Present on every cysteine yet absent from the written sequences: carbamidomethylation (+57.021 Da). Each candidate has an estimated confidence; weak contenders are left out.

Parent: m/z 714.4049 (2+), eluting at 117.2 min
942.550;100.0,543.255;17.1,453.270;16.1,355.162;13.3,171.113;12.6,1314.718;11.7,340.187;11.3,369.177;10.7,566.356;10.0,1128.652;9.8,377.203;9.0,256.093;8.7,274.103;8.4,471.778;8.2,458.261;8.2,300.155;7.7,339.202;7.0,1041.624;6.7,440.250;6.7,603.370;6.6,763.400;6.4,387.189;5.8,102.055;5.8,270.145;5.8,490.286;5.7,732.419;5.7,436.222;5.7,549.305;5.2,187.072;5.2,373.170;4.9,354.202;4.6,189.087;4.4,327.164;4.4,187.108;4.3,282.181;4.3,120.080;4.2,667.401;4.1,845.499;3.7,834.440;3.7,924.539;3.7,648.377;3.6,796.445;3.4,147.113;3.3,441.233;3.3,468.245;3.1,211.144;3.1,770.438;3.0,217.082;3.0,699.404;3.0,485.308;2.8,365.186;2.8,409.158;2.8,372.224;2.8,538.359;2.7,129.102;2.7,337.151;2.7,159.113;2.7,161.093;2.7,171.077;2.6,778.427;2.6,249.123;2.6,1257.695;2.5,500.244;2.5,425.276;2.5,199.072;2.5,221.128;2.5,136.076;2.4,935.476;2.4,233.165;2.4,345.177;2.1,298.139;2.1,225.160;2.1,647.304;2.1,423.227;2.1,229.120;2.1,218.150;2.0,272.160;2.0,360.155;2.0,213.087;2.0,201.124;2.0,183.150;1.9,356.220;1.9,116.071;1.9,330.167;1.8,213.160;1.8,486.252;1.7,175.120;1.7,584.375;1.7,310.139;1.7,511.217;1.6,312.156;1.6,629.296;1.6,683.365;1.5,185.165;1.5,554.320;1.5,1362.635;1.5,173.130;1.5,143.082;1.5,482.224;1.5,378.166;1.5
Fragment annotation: 102.055 immonium E; 129.102 y1-H2O; 147.113 y1; 159.113 internal SV-CO; 171.113 b2; 183.150 internal PL-CO; 187.072 internal GE; 187.108 internal SV; 189.087 internal ES-CO; 199.072 internal ES-H2O; 211.144 internal PL; 217.082 internal ES; 256.093 internal GES-H2O; 272.160 a3; 274.103 internal GES; 300.155 b3; 340.187 internal PLE; 356.220 internal LEL; 369.177 b4-H2O; 373.170 internal GESV; 377.203 y3; 387.189 b4; 453.270 internal PLEL; 458.261 a5; 468.245 b5-H2O; 471.778 y8²⁺; 486.252 b5; 490.286 y4; 566.356 internal PLELI; 603.370 y5; 667.401 internal PLELIT; 732.419 y6; 845.499 y7; 924.539 y8-H2O; 942.550 y8; 1041.624 y9; 1128.652 y10; 1257.695 y11; 1314.718 y12
Candidate: IGESVPLELITEK [confident, 99%]
Formula: C64H110N14O22
Calculated mass: 1426.7919 Da
Precursor error: +2.3 ppm
Explained intensity: 63%
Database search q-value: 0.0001
From protein: Alanine--glyoxylate aminotransferase 1 (AGX1, P43567)
Organism: Saccharomyces cerevisiae
Order not fixed by the main ion series: T11-E12

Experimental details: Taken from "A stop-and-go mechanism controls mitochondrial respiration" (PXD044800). Sample source (organism): Saccharomyces cerevisiae. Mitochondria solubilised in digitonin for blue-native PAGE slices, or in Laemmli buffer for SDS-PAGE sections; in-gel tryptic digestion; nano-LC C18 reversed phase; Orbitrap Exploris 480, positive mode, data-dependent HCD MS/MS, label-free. Sample details: material: mitochondria. Digestion protease: trypsin. Instrument of acquisition: Orbitrap Exploris 480.